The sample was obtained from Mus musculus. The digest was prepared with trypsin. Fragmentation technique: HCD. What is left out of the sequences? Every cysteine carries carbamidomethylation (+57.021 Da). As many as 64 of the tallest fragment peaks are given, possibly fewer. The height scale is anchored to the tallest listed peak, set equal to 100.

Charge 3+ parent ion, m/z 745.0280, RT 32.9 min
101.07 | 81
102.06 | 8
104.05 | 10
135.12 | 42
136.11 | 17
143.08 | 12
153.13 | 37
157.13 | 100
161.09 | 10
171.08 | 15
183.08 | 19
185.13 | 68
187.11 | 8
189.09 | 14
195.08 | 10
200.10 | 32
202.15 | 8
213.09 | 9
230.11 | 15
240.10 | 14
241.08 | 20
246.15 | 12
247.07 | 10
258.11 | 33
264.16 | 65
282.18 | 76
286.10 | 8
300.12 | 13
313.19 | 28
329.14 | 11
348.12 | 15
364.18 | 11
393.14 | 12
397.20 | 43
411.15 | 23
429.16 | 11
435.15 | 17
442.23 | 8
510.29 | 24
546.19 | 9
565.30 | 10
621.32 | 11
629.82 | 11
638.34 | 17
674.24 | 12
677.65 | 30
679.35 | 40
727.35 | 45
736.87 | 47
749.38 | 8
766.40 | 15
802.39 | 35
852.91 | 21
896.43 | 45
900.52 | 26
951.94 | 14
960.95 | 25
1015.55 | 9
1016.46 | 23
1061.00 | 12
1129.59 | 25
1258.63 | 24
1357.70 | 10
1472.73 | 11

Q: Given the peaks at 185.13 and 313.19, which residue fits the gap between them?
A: For a gap of 128.06, the match is glutamine (Q), with residue mass 128.06.

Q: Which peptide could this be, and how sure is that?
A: LAQESTMDVENDK[Label:13C(6)]QQLDEK[Label:13C(6)] (confident, 99%)

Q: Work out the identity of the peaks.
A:
ion	m/z
a2	157.13
immonium Q	101.07
y2	282.18
b2	185.13
y2-H2O	264.16
y12++	736.87
y15++	896.43
y3	397.20
y1-H2O	135.12
y11++	679.35
y1	153.13
y13++	802.39
int. QE	258.11
int. AQ	200.10
b3	313.19
y7	900.52
y16++	960.95
y9	1129.59
y4	510.29
y10	1258.63
y17-NH3++	1016.46
y14++	852.91
int. STMD	435.15
y5	638.34
y1-NH3	136.11
int. QE-CO	230.11
y6	766.40
int. ST-H2O	171.08
int. TMD	348.12
int. QE-H2O	240.10
y16-H2O++	951.94
int. ST	189.09
y10++	629.82
y5-NH3	621.32
int. AQE	329.14
y12	1472.73
immonium M	104.05
y9++	565.30
int. ST-CO	161.09
y11	1357.70
int. MD	247.07
y8	1015.55
b4	442.23
y6-NH3	749.38
immonium E	102.06